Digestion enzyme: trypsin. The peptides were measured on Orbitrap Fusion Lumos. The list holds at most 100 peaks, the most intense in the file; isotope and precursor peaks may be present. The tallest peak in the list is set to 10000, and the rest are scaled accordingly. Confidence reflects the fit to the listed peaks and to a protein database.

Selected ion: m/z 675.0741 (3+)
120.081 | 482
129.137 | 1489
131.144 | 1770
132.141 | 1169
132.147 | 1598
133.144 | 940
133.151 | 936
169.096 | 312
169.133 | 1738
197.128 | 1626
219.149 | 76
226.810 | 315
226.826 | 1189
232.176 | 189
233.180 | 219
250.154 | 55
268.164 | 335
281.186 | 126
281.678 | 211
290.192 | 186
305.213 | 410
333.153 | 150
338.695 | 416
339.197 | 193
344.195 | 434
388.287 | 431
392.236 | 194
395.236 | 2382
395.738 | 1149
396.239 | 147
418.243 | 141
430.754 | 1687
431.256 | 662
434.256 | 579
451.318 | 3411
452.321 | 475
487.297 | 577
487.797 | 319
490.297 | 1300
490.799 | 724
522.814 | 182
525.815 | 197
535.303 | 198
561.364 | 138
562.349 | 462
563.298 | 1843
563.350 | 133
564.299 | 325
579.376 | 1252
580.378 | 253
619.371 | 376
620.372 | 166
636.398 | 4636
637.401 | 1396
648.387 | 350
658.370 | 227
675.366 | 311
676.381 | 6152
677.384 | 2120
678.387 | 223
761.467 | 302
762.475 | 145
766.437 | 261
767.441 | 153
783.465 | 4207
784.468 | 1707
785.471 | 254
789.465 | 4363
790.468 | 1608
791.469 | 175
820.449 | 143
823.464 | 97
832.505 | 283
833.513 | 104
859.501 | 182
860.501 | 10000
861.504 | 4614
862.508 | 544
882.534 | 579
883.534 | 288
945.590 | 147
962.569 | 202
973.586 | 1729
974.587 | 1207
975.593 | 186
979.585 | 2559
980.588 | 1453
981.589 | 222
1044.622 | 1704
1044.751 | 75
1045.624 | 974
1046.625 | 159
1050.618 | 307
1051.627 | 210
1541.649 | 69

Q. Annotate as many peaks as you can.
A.
451.318 → y(1) +K[TMTpro]
579.376 → y(2) +Q
290.192 → y(2)++
636.398 → y(3) +G
783.465 → y(4) +F
392.236 → y(4)++
882.534 → y(5) +V
979.585 → y(6) +P
490.297 → y(6)++
1050.618 → y(7) +A
525.815 → y(7)++
434.256 → b(1) +[TMTpro]-E
563.298 → b(2) +E
789.465 → b(4) +LL
860.501 → b(5) +A
973.586 → b(6) +I
1044.622 → b(7) +A
561.364 → y(2)-H2O
562.349 → y(2)-NH3
281.678 → y(2)-NH3++
619.371 → y(3)-NH3
766.437 → y(4)-NH3
658.370 → b(3)-H2O
535.303 → a(2)
648.387 → a(3)
761.467 → a(4)
832.505 → a(5)
945.590 → a(6)
169.096 → int. AP
169.133 → int. PV-CO
197.128 → int. PV
268.164 → int. APV
333.153 → int. FGQ
344.195 → int. PVF
120.081 → F immonium
305.213 → cleaved tag
129.137 → reporter
131.144 → reporter
132.141 → reporter
132.147 → reporter
133.144 → reporter
133.151 → reporter
452.321 → y(1) isotope
490.799 → y(6)++ isotope
563.350 → y(2)-NH3 isotope
564.299 → b(2) isotope
580.378 → y(2) isotope
620.372 → y(3)-NH3 isotope
637.401 → y(3) isotope
762.475 → a(4) isotope
767.441 → y(4)-NH3 isotope
784.468 → y(4) isotope
785.471 → y(4) 2nd isotope
790.468 → b(4) isotope
791.469 → b(4) 2nd isotope
833.513 → a(5) isotope
861.504 → b(5) isotope
862.508 → b(5) 2nd isotope
883.534 → y(5) isotope
974.587 → b(6) isotope
975.593 → b(6) 2nd isotope
980.588 → y(6) isotope
981.589 → y(6) 2nd isotope
1045.624 → b(7) isotope
1046.625 → b(7) 2nd isotope
1051.627 → y(7) isotope

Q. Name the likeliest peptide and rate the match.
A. [TMTpro]-EELLAIAPVFGQK[TMTpro]
Reliability: high, 99%

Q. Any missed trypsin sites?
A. None present.